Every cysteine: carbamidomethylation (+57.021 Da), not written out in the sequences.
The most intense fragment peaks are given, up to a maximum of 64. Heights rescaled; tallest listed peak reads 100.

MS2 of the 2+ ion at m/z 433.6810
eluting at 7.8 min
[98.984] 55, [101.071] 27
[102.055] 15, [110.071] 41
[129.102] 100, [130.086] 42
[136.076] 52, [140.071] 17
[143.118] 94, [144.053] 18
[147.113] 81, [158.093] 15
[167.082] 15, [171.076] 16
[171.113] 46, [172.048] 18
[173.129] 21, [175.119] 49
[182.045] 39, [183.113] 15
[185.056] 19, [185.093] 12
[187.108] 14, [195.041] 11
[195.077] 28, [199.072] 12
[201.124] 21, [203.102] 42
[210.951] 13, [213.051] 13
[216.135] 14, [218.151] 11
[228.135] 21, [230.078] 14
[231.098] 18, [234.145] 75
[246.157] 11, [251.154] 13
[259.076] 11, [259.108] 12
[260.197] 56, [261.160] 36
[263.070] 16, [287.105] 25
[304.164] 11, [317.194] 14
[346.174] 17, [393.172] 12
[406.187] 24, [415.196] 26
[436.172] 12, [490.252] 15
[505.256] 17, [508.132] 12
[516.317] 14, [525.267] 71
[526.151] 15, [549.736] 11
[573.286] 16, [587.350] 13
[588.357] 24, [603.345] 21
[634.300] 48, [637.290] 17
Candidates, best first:
#1 DNM[+15.9949]DDLK: 90%
Modifications: oxidation on M3 | Calculated mass: 865.3487 Da | Precursor error: -1.5 ppm | Bond coverage: 4 of 6 | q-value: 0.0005 | Precursor neutral mass: 865.347 Da
What each peak is: 147.113: y1 | 260.197: y2 | 490.252: y4 | 637.290: y5 | 230.078: b2 | 129.102: y1-H2O | 130.086: y1-NH3 | 573.286: y5-CH4SO | 213.051: b2-NH3

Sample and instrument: Peptides were produced with trypsin as the protease. Acquisition: HCD on Orbitrap Exploris 240.